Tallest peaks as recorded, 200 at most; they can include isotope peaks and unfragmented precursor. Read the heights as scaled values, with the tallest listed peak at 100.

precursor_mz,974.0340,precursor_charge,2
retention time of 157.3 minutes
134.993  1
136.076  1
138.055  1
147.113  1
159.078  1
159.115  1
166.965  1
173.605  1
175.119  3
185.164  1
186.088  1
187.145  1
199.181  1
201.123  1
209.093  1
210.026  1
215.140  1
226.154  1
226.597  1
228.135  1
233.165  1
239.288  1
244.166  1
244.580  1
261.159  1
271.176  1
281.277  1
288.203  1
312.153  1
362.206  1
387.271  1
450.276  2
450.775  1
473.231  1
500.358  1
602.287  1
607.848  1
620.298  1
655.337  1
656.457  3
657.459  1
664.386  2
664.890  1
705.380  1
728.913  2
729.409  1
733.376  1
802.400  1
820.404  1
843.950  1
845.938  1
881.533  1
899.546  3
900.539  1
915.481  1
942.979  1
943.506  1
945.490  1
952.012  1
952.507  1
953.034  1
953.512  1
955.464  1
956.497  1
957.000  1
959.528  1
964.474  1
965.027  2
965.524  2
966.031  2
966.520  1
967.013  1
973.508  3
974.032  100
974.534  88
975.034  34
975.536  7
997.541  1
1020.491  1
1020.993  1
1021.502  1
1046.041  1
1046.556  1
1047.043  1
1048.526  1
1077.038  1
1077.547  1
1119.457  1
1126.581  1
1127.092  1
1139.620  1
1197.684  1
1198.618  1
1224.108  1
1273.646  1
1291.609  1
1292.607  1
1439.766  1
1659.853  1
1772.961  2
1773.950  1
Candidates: {"FLTEELSLDQDRIVIR": "99%"}
Molecular formula: C86H143N23O28
Calculated mass: 1946.0473 Da
Share of listed intensity explained: 92%
Bonds covered: 12 of 15
Neutral mass: 1946.053 Da
Order not fixed by the main ion series: F1-L2, L8-D9, Q10-D11
Peak assignments: 974.032 = precursor++, 974.534 = precursor++ 13C, 975.034 = precursor++ 13C2, 975.536 = precursor++ 13C3, 175.119 = y1, 656.457 = y5, 899.546 = y7, 965.524 = precursor-NH3++, 965.027 = precursor-H2O++, 664.386 = y11++, 1772.961 = b15, 966.031 = precursor-NH3++ 13C, 728.913 = y12++, 1773.950 = b15 13C, 1048.526 = b9, 729.409 = y12++ 13C, 997.541 = y8-NH3, 657.459 = y5 13C, 733.376 = b6, 620.298 = b5, 1659.853 = b14, 1291.609 = b11, 500.358 = y4, 915.481 = b8-H2O, 802.400 = b7-H2O, 664.890 = y11++ 13C, 261.159 = b2, 602.287 = b5-H2O, 820.404 = b7, 1439.766 = y12-NH3, 881.533 = y7-H2O, 473.231 = b4-H2O, 1292.607 = b11 13C, 215.140 = LT internal, 201.123 = LS internal, 288.203 = y2, 843.950 = y14++, 233.165 = a2, 387.271 = y3, 362.206 = b3, 607.848 = y10++, 705.380 = a6, 271.176 = y2-NH3, 187.145 = LT-CO internal

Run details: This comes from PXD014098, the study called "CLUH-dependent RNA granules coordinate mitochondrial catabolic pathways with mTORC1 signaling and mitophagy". Species: Mus musculus. Sample details: material: primary hepatocytes; genotype: liver-specific Cluh knockout. Digestion enzyme: trypsin. MS/MS on Q Exactive, fragmentation by HCD.